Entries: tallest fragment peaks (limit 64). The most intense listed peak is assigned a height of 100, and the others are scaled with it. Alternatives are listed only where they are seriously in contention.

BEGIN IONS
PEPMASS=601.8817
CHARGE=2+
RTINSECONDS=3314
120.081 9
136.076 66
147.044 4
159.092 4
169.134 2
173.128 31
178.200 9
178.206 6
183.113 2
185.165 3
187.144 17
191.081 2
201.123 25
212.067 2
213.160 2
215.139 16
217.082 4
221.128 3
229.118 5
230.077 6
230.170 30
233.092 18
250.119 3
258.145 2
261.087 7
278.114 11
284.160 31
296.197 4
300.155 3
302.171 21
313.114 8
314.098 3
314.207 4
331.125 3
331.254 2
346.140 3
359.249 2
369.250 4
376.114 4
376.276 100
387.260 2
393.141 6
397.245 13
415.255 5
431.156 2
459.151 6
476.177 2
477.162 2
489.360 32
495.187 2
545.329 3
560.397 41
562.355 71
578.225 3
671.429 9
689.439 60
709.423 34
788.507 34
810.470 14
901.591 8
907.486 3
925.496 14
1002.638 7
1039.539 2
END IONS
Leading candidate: TVTLVEAIK[TMT6plex] (99%)
PTMs: a TMT 6/10/11-plex tag on K9
Chemical formula: C52[13C]4H100N11[15N]O16
Calculated mass: 1201.7485 Da
Error: +0.3 ppm
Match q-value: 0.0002
Protein match: Putative helicase MOV-10 (Mov10, P23249)
Protein's organism: Mus musculus
Measured neutral mass: 1201.749 Da
Residues whose order the peaks leave open: T1-V2
Matched peaks: 376.276 is y1, 689.439 is y4, 560.397 is y3, 788.507 is y5, 489.360 is y2, 284.160 is b3-H2O, 173.128 is a2, 230.170 is tag ion, 201.123 is b2, 302.171 is b3, 187.144 is internal-TL-CO, 215.139 is internal-TL, 397.245 is b4-H2O, 671.429 is y4-H2O, 901.591 is y6, 1002.638 is y7, 229.118 is internal-VE, 415.255 is b4, 314.207 is internal-VTL, 296.197 is internal-VTL-H2O, 300.155 is internal-VEA, 185.165 is internal-LV-CO, 359.249 is y1-NH3, 183.113 is b2-H2O, 387.260 is a4, 213.160 is internal-LV

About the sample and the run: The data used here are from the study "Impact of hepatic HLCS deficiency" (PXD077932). Sample source (organism): Mus musculus. Recorded for this sample: run type: fraction series; material: liver; genotype: Hlcs floxed; time: 24 h fasted; tmt mix: eGFP-injected control and iCre-injected Hlcs liver knockout; fraction: 14. Cleaved with trypsin. Instrument: Orbitrap Fusion Lumos; fragmentation: HCD.